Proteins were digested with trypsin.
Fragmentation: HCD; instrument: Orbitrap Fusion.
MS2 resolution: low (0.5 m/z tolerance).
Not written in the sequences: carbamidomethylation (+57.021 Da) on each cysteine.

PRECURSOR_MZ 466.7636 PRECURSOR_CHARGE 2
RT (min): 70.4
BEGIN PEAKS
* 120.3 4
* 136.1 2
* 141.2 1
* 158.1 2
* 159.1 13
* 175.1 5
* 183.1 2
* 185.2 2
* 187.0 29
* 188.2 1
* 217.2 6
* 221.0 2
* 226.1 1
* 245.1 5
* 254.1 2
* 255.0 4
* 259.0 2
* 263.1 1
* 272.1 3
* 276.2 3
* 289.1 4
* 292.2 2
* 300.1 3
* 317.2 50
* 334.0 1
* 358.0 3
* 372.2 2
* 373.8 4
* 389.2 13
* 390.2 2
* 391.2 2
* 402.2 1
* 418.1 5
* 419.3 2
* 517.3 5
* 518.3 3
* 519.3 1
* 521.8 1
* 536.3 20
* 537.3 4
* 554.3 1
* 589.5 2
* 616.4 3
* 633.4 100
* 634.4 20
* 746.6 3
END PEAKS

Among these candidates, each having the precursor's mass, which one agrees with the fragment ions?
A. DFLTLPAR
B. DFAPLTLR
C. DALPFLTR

The answer is C, DALPFLTR. Matched b and y ions by option: 2 for A, 5 for B and 10 for C.

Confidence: 99%
Matched peaks: 175.1 (y1); 276.2 (y2); 389.2 (y3); 536.3 (y4); 633.4 (y5); 317.2 (y5^2); 746.6 (y6); 373.8 (y6^2); 187.0 (b2); 300.1 (b3); 616.4 (y5-NH3); 159.1 (a2); 272.1 (a3); 390.2 (y3+i); 537.3 (y4+i); 634.4 (y5+i)